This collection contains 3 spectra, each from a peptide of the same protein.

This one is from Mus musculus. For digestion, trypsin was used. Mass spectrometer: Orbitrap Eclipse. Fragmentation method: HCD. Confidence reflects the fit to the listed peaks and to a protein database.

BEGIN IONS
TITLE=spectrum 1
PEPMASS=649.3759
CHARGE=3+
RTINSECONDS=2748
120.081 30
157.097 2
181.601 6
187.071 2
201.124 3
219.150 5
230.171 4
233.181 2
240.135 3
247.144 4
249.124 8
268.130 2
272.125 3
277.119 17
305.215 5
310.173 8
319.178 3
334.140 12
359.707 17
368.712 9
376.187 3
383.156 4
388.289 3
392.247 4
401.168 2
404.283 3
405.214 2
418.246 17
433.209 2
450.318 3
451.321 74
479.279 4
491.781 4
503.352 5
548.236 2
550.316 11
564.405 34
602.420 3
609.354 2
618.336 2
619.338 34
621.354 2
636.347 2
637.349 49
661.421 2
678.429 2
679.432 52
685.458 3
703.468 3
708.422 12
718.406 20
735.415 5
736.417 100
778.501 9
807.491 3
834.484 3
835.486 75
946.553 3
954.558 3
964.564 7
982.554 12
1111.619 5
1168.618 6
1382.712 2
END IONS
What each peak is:
451.32 → y1 +K[+304.2071]
564.41 → y2 +I
679.43 → y3 +D
778.50 → y4 +V
964.56 → y6 +EG
392.25 → b1 +[+304.2071]-S
479.28 → b2 +S
550.32 → b3 +A
637.35 → b4 +S
736.42 → b5 +V
835.49 → b6 +V
982.55 → b7 +F
1168.62 → b9 +EG
1382.71 → b11 +VD
661.42 → y3-18
946.55 → y6-18
619.34 → b4-18
718.41 → b5-18
609.35 → a4
708.42 → a5
807.49 → a6
954.56 → a7
157.10 → int(GV)
187.07 → int(EG)
219.15 → int(VF-28)
247.14 → int(VF)
249.12 → int(FE-28)
272.13 → int(GVD)
277.12 → int(FE)
334.14 → int(FEG)
376.19 → int(VFE)
401.17 → int(EGVD)
433.21 → int(VFEG)
120.08 → imm(F)
305.22 → tag ion
Ranking:
  [+304.2071]-SSASVVFEGVDIK[+304.2071], probability 99%

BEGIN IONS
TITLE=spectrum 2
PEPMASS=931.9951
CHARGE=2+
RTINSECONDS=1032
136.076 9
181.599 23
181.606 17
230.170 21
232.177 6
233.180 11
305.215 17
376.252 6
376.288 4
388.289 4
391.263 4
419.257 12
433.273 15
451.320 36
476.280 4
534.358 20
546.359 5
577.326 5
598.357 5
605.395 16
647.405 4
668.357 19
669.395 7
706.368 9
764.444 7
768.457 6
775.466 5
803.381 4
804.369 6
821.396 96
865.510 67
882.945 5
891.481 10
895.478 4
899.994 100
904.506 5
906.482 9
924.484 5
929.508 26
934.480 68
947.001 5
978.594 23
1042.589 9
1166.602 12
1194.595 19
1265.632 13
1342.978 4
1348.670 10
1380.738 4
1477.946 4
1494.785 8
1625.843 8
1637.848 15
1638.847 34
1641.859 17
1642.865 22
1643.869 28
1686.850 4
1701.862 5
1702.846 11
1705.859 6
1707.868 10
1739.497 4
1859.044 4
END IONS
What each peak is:
451.32 → y1 +K[+304.2071]
598.36 → y2 +M[+15.9949]
669.40 → y3 +A
929.51 → y5 +PY
1042.59 → y6 +L
419.26 → b1 +[+304.2071]-N
476.28 → b2 +G
577.33 → b3 +T
706.37 → b4 +E
821.40 → b5 +D
934.48 → b6 +L
1194.60 → b8 +PY
1265.63 → b9 +A
534.36 → y2-64
605.40 → y3-64
768.46 → y4-64
865.51 → y5-64
978.59 → y6-64
1380.74 → y10-64
803.38 → b5-18
804.37 → b5-17
1348.67 → b10-64
391.26 → a1
906.48 → a6
1166.60 → a8
899.99 → parent-64^2
136.08 → imm(Y)
305.22 → tag ion
Ranking:
  [+304.2071]-NGTEDLPYAM[+15.9949]K[+304.2071], probability 99%

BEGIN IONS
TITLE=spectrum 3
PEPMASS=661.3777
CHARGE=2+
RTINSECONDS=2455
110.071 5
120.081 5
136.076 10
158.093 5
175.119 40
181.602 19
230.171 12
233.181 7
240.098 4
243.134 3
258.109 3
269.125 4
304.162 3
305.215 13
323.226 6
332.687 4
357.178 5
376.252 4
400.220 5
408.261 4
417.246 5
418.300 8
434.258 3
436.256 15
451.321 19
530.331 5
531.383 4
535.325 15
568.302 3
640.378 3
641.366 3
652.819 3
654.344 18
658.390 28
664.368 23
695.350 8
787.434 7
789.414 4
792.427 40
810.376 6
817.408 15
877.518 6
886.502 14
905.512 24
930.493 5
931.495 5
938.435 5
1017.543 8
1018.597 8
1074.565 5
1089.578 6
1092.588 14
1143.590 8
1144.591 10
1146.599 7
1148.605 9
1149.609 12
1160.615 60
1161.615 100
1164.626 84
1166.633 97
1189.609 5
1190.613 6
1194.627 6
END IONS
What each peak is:
175.12 → y1 +R
304.16 → y2 +E
417.25 → y3 +L
530.33 → y4 +L
658.39 → y5 +Q
787.43 → y6 +E
886.50 → y7 +V
436.26 → b1 +[+304.2071]-M
535.33 → b2 +V
664.37 → b3 +E
792.43 → b4 +Q
905.51 → b5 +L
1018.60 → b6 +L
158.09 → y1-17
400.22 → y3-17
640.38 → y5-18
641.37 → y5-17
408.26 → a1
877.52 → a5
357.18 → int(VEQ)
305.22 → tag ion
Ranking:
  [+304.2071]-MVEQLLER, probability 99%

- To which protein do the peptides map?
  Sterol-4-alpha-carboxylate 3-dehydrogenase, decarboxylating (Nsdhl, Q9R1J0).

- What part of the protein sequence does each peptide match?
  MVEQLLER (42-49), SSASVVFEGVDIK (133-145), NGTEDLPYAMK (146-156).

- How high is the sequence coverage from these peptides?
  The coverage comes to 32 of 362 residues, or 9%.